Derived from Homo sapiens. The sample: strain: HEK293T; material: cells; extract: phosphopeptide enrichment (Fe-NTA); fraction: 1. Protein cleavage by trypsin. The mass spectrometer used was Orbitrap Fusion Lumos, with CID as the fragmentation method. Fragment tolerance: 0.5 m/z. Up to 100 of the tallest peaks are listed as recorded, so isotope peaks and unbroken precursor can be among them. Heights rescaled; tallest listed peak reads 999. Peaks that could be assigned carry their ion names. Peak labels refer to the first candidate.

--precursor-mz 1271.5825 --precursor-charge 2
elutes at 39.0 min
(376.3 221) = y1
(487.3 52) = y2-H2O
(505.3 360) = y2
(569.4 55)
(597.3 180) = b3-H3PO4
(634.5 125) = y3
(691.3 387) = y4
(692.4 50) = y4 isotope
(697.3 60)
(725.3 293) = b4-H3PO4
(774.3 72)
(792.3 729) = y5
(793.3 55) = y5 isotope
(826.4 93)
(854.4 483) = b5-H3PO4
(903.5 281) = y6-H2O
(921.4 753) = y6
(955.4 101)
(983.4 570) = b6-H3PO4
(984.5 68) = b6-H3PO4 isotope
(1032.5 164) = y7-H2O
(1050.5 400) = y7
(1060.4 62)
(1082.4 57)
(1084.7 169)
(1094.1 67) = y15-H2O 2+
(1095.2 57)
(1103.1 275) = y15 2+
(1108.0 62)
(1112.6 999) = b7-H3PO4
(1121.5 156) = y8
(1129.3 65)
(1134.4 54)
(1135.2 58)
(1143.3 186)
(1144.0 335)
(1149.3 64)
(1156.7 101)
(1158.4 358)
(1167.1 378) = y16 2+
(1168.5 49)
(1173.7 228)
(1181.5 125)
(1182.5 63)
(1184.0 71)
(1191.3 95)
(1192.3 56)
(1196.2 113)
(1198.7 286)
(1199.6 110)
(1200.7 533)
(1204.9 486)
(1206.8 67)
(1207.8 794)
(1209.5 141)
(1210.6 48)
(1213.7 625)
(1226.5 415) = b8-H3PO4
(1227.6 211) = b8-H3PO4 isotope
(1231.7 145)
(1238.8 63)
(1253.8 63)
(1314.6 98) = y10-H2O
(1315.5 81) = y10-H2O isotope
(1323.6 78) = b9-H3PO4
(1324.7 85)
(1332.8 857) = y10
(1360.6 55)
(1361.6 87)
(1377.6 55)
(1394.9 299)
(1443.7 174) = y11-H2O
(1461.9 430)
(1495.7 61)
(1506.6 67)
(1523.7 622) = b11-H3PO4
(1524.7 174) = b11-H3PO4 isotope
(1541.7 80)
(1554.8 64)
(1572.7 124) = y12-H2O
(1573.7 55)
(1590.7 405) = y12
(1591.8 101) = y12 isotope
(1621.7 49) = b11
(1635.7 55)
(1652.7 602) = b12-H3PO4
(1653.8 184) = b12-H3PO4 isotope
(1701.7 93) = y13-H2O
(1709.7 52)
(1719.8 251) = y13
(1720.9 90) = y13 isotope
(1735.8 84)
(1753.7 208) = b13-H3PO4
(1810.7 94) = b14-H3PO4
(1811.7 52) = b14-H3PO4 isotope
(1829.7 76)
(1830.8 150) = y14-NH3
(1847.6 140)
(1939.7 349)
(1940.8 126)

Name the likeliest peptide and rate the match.
[Acetyl]-S[Phospho]QK[TMT6plex]QEEENPAEETGEEK[TMT6plex] (confident)

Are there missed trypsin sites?
1 in total, after K3.

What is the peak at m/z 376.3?
m/z 376.3 is identified as y1, representing the last residue (K), charge 1+.

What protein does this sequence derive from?
Alpha-endosulfine (ENSA, O43768), residues 2 to 18.